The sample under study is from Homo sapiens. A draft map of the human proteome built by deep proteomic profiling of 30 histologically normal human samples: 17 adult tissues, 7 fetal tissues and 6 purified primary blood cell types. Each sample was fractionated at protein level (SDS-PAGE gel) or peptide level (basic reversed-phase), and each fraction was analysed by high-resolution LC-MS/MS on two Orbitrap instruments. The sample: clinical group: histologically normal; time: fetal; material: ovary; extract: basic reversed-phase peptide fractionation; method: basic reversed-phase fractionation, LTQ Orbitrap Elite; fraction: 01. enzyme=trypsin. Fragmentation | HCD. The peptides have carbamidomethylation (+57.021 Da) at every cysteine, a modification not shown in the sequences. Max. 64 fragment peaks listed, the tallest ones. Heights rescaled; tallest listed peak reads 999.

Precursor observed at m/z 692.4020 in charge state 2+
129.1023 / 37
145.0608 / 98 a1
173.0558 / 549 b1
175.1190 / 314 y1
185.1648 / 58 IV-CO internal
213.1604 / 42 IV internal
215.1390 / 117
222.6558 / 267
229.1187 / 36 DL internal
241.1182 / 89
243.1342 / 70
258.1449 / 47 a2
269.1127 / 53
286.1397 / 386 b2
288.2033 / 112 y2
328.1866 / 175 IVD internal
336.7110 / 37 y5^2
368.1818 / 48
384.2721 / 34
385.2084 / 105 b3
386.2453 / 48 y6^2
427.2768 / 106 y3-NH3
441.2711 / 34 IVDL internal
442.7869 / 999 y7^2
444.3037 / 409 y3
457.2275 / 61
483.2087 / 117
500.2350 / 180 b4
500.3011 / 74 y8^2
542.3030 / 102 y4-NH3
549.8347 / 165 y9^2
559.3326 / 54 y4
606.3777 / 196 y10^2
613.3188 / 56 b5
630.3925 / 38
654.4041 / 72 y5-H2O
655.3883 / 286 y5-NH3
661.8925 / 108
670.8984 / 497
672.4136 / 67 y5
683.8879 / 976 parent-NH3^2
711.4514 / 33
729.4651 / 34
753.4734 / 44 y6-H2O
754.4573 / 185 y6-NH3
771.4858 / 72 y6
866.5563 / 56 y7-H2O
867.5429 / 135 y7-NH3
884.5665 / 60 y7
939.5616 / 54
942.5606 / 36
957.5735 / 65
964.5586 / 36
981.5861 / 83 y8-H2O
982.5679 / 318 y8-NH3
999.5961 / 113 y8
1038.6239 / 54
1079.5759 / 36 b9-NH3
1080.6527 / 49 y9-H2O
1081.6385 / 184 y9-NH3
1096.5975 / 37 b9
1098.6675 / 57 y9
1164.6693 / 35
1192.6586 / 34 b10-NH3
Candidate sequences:
1) [+43.0058]-EIVDLVLDRIR [confident, 99%]
Elemental formula: C60H106N18O19 | Theoretical neutral mass: 1382.7882 Da | Intensity explained: 79% | Stretches of unproven order: none